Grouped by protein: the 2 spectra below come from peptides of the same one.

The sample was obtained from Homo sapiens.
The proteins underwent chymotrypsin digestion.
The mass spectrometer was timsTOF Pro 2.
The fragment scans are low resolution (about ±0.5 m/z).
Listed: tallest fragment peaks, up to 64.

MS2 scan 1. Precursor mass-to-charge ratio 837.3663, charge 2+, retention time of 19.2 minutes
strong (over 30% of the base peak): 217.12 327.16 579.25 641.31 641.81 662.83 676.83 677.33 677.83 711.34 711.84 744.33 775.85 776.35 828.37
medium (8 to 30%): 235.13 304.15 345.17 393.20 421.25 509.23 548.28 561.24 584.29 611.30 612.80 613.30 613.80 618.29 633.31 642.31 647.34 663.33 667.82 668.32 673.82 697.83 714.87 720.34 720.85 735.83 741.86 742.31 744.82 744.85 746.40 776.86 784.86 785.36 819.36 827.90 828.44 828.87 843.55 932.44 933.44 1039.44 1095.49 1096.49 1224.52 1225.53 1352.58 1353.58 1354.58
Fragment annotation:
235.13 y2 +ES
579.25 y6
742.31 y7 +Y
744.33 y14²⁺
421.25 b4
647.34 b6 +PE
746.40 b7 +V
932.44 b9 +DA
1095.49 b10 +Y
1224.52 b11 +E
641.31 b12²⁺ +G
1352.58 b13 +A
676.83 b13²⁺
304.15 y3-H2O
561.24 y6-H2O
393.20 y4 or a4
784.86 b15²⁺ or y15-H2O²⁺
828.37 prec-H2O²⁺
1225.53 b11 isotope
1353.58 b13 isotope
Peptide call: SVPHPEVDAYEGASES
Certainty: secure, 99%
Lower-ranked matches: none close

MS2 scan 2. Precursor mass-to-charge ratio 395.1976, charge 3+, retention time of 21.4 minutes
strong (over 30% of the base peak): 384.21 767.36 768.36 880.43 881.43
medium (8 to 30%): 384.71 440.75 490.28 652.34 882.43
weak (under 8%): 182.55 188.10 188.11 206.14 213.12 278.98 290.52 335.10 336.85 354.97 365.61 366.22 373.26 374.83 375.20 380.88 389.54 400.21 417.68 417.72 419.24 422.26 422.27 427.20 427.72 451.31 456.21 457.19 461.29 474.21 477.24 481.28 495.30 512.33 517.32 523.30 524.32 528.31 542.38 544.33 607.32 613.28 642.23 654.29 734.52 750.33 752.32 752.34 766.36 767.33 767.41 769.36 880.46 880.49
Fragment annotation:
422.27 b3 +RHQ
523.30 b4 +T
652.34 b5 +E
767.36 b6 +D
384.21 b6²⁺
880.43 b7 +L
440.75 b7²⁺
490.28 b8²⁺ +V
Peptide call: RHQTEDLVW
Certainty: secure, 99%
Lower-ranked matches: none close

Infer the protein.
Interphotoreceptor matrix proteoglycan 2 (IMPG2, Q9BZV3).

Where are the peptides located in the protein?
SVPHPEVDAYEGASES (199-214), RHQTEDLVW (390-398).

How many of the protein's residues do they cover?
Of the 1241 residues in the protein, the peptides cover 25, or 2%.